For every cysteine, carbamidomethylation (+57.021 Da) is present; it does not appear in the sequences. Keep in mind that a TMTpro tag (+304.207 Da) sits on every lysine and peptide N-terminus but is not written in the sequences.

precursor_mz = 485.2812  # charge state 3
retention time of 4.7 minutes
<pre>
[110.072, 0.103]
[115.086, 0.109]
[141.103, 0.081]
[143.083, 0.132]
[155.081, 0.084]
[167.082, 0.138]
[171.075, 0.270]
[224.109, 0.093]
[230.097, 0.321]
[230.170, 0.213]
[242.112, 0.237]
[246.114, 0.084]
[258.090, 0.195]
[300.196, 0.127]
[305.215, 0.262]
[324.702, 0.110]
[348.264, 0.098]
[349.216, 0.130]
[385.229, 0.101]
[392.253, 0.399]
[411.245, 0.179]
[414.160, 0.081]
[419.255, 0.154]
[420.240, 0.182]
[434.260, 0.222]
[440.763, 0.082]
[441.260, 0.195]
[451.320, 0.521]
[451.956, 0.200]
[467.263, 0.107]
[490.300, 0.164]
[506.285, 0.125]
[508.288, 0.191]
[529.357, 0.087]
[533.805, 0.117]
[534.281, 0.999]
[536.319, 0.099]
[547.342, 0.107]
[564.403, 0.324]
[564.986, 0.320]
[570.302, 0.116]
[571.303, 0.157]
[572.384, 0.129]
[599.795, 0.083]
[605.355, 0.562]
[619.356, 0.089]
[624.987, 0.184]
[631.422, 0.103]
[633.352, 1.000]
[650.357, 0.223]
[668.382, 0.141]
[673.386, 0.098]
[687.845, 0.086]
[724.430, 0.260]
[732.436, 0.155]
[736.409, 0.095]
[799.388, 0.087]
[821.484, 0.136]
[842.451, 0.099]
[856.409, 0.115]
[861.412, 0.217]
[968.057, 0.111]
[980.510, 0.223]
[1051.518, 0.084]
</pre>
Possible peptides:
* DNVPCLK (prob. 0.99)
Chemical formula: C51[13C]14H110N12[15N]4O18S
Calculated mass: 1452.8256 Da
Intensity explained: 37%
Backbone bonds with an ion: 6 of 6
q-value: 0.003
Residues whose order the peaks leave open: none
Fragment assignments:
m/z 451.320: y1
m/z 564.403: y2
m/z 724.430: y3
m/z 821.484: y4
m/z 411.245: y4²⁺
m/z 420.240: b1
m/z 534.281: b2
m/z 633.352: b3
m/z 506.285: a2
m/z 605.355: a3
m/z 305.215: tag ion

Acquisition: Organism: Homo sapiens. The sample: run type: fraction series; material: spinal cord tissue; extract: high-pH reversed-phase peptide fraction; fraction: 87. Protein cleavage by trypsin. Acquisition details: instrument Orbitrap Astral, fragmentation HCD.